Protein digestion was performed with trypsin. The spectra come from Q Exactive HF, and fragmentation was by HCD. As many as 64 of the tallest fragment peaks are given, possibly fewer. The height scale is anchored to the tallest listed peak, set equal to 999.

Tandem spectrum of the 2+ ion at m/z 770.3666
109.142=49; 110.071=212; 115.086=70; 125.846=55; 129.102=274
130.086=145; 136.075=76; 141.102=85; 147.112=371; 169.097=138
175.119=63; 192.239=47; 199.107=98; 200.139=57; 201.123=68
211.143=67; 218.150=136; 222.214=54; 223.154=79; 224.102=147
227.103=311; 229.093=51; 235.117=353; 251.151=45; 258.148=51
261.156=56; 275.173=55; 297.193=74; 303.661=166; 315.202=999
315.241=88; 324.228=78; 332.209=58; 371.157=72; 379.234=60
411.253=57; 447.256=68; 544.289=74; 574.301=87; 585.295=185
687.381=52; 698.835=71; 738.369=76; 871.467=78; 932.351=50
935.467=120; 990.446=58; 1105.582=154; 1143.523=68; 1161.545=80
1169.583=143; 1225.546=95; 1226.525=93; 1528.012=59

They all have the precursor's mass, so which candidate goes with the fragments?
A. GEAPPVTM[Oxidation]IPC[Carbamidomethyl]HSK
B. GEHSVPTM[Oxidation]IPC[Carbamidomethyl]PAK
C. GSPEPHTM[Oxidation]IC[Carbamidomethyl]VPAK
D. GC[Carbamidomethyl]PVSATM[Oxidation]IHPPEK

Choose C, GSPEPHTM[Oxidation]IC[Carbamidomethyl]VPAK. Looking at matched b and y ions, we get 1 for A, 4 for B, 10 for C and 1 for D.

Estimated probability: 0.99
Interpreted peaks:
ion	m/z
imm. H	110.071
y1-H2O	129.102
y1-NH3	130.086
int PA-CO	141.102
y1	147.112
int PA	169.097
int PE-CO	199.107
y2-H2O	200.139
y2-NH3	201.123
y2	218.150
b3-H2O	224.102
int PE	227.103
int PH	235.117
y3-H2O	297.193
y3	315.202
b4	371.157
y5	574.301
y10++	585.295
y6	687.381
p-CH4SO++	738.369
y8-CH4SO	871.467
y8	935.467
y10-CH4SO	1105.582
y10	1169.583
b11	1225.546